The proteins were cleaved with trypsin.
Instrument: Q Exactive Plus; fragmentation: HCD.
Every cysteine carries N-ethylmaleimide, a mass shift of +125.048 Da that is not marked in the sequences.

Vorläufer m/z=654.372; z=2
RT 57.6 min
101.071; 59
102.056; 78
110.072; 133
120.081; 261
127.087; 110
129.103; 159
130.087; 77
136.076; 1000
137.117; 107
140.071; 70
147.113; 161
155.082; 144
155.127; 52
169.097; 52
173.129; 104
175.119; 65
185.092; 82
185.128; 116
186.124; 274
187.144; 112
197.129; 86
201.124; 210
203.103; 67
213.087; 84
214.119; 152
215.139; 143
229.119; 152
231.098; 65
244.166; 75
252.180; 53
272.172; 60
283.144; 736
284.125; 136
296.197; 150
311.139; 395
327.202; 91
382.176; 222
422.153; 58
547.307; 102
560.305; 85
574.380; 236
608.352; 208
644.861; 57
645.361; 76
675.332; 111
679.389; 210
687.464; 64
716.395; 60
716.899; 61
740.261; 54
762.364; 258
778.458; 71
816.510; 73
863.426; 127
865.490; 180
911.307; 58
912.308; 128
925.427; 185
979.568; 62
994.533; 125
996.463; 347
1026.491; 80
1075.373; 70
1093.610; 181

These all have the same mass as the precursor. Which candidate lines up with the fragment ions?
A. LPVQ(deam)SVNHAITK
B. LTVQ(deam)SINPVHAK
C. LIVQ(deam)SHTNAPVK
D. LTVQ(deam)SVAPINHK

LTVQ(deam)SVAPINHK, labeled D. Count of matched b and y ions: 1 for A, 7 for B, 2 for C and 9 for D.

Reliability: 99%
Explained peaks: 679.39 (y6), 608.35 (y5), 1093.61 (y10), 865.49 (y8), 147.11 (y1), 129.10 (y1-H2O), 296.20 (b3-H2O), 215.14 (b2), 110.07 (imm. H), 994.53 (y9), 187.14 (a2), 547.31 (y10++), 197.13 (b2-H2O), 130.09 (y1-NH3), 645.36 (precursor-H2O++), 778.46 (y7)